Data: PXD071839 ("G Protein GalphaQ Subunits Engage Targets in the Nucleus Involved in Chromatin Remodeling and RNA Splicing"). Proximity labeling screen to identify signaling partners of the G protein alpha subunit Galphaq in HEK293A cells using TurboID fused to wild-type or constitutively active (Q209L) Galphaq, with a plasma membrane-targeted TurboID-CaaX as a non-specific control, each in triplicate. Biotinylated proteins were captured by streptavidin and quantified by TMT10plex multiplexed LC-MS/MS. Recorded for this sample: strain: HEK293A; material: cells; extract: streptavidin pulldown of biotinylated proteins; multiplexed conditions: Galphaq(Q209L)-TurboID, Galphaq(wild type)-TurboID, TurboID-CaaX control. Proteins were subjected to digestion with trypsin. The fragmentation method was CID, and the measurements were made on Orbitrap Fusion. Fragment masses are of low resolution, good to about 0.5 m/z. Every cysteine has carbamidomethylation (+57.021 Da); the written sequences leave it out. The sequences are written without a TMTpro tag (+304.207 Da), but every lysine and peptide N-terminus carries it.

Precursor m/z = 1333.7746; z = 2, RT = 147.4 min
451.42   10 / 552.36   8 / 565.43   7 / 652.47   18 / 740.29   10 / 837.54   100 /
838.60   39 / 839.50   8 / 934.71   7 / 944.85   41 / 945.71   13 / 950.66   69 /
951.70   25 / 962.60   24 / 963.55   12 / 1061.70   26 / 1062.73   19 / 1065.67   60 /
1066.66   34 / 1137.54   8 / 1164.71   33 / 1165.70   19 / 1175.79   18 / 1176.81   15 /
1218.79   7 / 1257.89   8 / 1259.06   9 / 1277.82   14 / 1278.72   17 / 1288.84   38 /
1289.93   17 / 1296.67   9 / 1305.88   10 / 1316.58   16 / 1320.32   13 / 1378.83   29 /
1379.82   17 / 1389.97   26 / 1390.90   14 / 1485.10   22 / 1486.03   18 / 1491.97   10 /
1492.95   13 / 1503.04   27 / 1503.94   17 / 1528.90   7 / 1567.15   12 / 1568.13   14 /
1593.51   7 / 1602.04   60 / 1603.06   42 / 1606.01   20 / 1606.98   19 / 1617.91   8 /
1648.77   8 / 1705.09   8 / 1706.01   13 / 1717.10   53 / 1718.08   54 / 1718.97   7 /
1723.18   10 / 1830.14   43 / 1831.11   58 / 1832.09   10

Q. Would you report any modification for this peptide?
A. Negative.

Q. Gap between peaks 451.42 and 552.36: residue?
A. The residue matching the gap of 100.94 is threonine (T), residue mass 101.05.

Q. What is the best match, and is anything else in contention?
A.
1. IFSPNVVNLTLVDLPGMTK | 99%

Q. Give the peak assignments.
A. y1 451.42; y2 552.36; b2 565.43; b3 652.47; y5 837.54; y5 iso1 838.60; a6 934.71; y6 950.66; y6 iso1 951.70; b6 962.60; b6 iso1 963.55; b7 1061.70; b7 iso1 1062.73; y7 1065.67; y7 iso1 1066.66; y8 1164.71; y8 iso1 1165.70; b8 1175.79; b8 iso1 1176.81; y9 1277.82; b9 1288.84; b9 iso1 1289.93; y10 1378.83; y10 iso1 1379.82; b10 1389.97; b10 iso1 1390.90; y11 1491.97; b11 1503.04; b11 iso1 1503.94; b12 1602.04; b12 iso1 1603.06; y12 1606.01; y12 iso1 1606.98; y13 1705.09; b13 1717.10; b13 iso1 1718.08; b14 1830.14; b14 iso1 1831.11

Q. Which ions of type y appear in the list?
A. y1, y2, y5, y6, y7, y8, y9, y10, y11, y12 and y13.

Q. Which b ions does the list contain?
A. b2, b3, b6, b7, b8, b9, b10, b11, b12, b13 and b14.